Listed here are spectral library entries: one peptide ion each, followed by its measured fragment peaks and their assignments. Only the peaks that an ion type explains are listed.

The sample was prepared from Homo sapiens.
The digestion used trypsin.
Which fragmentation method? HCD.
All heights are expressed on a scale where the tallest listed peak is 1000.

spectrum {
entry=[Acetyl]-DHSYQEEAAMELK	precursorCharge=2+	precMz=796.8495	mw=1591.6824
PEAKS
(110.071,395)(H immonium) (129.103,650)(y1-H2O) (130.087,410)(y1-NH3) (136.076,120)(Y immonium) (147.113,907)(y1)
(223.108,78)(int SY-CO) (225.099,340)(int HS) (242.187,128)(y2-H2O) (251.103,79)(int SY) (258.109,121)(int QE)
(260.197,1000)(y2) (261.090,292)(int ME) (267.109,366)(a2) (272.125,75)(int EAA) (277.094,930)(b2-H2O)
(292.130,75)(int YQ) (295.104,899)(b2) (332.128,176)(int AME) (364.126,974)(b3-H2O) (371.229,394)(y3-H2O)
(382.136,391)(b3) (387.152,101)(int QEE) (389.240,318)(y3) (401.167,93)(int EEAA) (403.165,107)(int EAAM)
(457.171,117)(b7-H2O^2) (466.175,129)(b7^2) (492.689,87)(b8-H2O^2) (501.694,153)(b8^2) (508.206,76)(int SYQE)
(520.281,486)(y4) (527.189,251)(b4-H2O) (545.199,104)(b4) (591.318,376)(y5) (645.261,90)(a5)
(655.248,226)(b5-H2O) (662.356,261)(y6) (673.257,190)(b5) (709.328,123)(y12-H2O^2) (718.331,247)(y12^2)
(774.305,104)(a6) (784.290,199)(b6-H2O) (787.842,251)(precursor-H2O^2) (791.399,262)(y7) (802.300,180)(b6)
(913.335,249)(b7-H2O) (920.440,298)(y8) (931.344,314)(b7) (984.370,267)(b8-H2O) (1002.383,352)(b8)
(1030.491,83)(y9-H2O) (1031.477,202)(y9-NH3) (1048.502,255)(y9) (1055.407,381)(b9-H2O) (1073.418,508)(b9)
(1176.457,97)(a10) (1186.450,126)(b10-H2O) (1204.458,117)(b10) (1211.563,519)(y10) (1280.585,90)(y11-H2O)
(1298.596,893)(y11) (1315.490,149)(b11-H2O) (1333.500,154)(b11)
}
Conf.: 0.99

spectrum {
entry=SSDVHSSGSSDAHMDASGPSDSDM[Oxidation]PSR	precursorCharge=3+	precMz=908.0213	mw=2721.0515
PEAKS
(272.086,269)(b3-H2O) (290.098,724)(b3) (359.201,250)(y3) (442.241,536)(y4-CH4SO) (498.232,440)(a5)
(506.241,494)(y4) (526.221,946)(b5) (613.251,262)(b6) (627.751,764)(b13^2) (644.295,170)(y6-CH4SO)
(693.267,142)(b14^2) (750.782,846)(b15^2) (757.310,144)(b8) (786.310,791)(b16^2) (803.318,172)(y15^2)
(820.814,222)(b17-H2O^2) (829.821,261)(b17^2) (838.827,225)(y16^2) (858.321,180)(b18^2) (902.016,443)(precursor-H2O^3)
(943.412,214)(y9-CH4SO) (1007.412,478)(y9) (1008.410,510)(y9 isotope) (1046.396,595)(b11) (1055.406,419)(y21^2)
(1064.441,618)(y10) (1066.924,215)(y22-CH4SO^2) (1098.918,650)(y22^2) (1099.421,1000)(b12-H2O) (1108.903,197)(b23^2)
(1117.432,616)(b12) (1135.448,190)(y23-CH4SO^2) (1151.458,735)(y11) (1158.497,258)(y12-CH4SO) (1167.447,253)(y23^2)
(1222.490,238)(y12) (1273.518,428)(y13-CH4SO) (1337.529,579)(y13)
}
Conf.: 0.99

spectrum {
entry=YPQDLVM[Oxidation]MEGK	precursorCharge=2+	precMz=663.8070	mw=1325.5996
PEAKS
(129.102,756)(y1-H2O) (130.086,76)(y1-NH3) (136.076,960)(Y immonium) (147.113,331)(y1) (186.124,77)(y2-H2O)
(187.108,62)(y2-NH3) (204.134,815)(y2) (233.128,679)(a2) (243.112,111)(b2-H2O) (261.123,317)(b2)
(315.166,317)(y3-H2O) (328.185,100)(int DLV) (333.177,323)(y3) (341.146,901)(int PQD) (357.176,99)(int QDL)
(389.181,84)(b3) (408.125,92)(int M[Oxidation]ME) (454.230,292)(int PQDL) (464.216,175)(y4) (504.208,169)(b4)
(524.739,161)(y9-H2O^2) (547.254,670)(y5-CH4SO) (550.271,662)(y10-CH4SO^2) (553.298,123)(int PQDLV) (573.761,107)(y10-NH3^2)
(582.275,1000)(y10^2) (611.251,751)(y5) (646.324,460)(y6-CH4SO) (710.323,465)(y6) (759.410,439)(y7-CH4SO)
(874.432,847)(y8-CH4SO) (938.427,678)(y8) (1066.491,145)(y9)
}
Conf.: 0.95